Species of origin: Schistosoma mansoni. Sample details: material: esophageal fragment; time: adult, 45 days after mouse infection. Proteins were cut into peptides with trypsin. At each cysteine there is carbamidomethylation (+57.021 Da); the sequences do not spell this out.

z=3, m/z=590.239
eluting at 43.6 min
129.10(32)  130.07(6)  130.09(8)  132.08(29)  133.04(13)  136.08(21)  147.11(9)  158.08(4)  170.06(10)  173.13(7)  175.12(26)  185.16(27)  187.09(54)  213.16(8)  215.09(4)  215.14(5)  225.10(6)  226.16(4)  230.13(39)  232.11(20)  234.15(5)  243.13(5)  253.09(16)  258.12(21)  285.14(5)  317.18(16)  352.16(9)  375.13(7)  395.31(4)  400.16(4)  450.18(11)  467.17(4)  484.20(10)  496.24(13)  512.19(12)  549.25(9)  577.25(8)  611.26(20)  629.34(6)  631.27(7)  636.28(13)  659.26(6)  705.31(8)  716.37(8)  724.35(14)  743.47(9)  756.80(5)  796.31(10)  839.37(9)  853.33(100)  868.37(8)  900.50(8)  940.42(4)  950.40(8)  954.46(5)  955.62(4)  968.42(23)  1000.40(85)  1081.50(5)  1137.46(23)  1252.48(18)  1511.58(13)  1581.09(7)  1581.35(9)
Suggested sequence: AWCVDHFGCSVCDR
Est. probability: 0.98
Competing matches: none
Modified residues: only the fixed ones
Molecular formula: C73H105N23O23S3
Bond coverage: 10 of 13
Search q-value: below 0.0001
Source protein: LIM domain-containing protein (A0A3Q0KRT5)
Residues: 301-314
Annotation:
129.10(32)[unassigned]  130.07(6)[unassigned]  130.09(8)[unassigned]  132.08(29)[unassigned]  133.04(13)[immonium C(cam)]  136.08(21)[unassigned]  147.11(9)[unassigned]  158.08(4)[unassigned]  170.06(10)[unassigned]  173.13(7)[unassigned]  175.12(26)[y1]  185.16(27)[unassigned]  187.09(54)[unassigned]  213.16(8)[unassigned]  215.09(4)[unassigned]  215.14(5)[unassigned]  225.10(6)[unassigned]  226.16(4)[unassigned]  230.13(39)[a2]  232.11(20)[unassigned]  234.15(5)[unassigned]  243.13(5)[unassigned]  253.09(16)[unassigned]  258.12(21)[b2]  285.14(5)[unassigned]  317.18(16)[unassigned]  352.16(9)[VDH internal]  375.13(7)[CVD internal]  395.31(4)[unassigned]  400.16(4)[DHF internal]  450.18(11)[y3]  467.17(4)[unassigned]  484.20(10)[unassigned]  496.24(13)[unassigned]  512.19(12)[CVDH internal]  549.25(9)[y4]  577.25(8)[unassigned]  611.26(20)[unassigned]  629.34(6)[unassigned]  631.27(7)[unassigned]  636.28(13)[y5]  659.26(6)[unassigned]  705.31(8)[unassigned]  716.37(8)[unassigned]  724.35(14)[unassigned]  743.47(9)[unassigned]  756.80(5)[unassigned]  796.31(10)[y6]  839.37(9)[unassigned]  853.33(100)[y7]  868.37(8)[unassigned]  900.50(8)[unassigned]  940.42(4)[unassigned]  950.40(8)[unassigned]  954.46(5)[unassigned]  955.62(4)[unassigned]  968.42(23)[unassigned]  1000.40(85)[y8]  1081.50(5)[unassigned]  1137.46(23)[y9]  1252.48(18)[y10]  1511.58(13)[y12]  1581.09(7)[unassigned]  1581.35(9)[unassigned]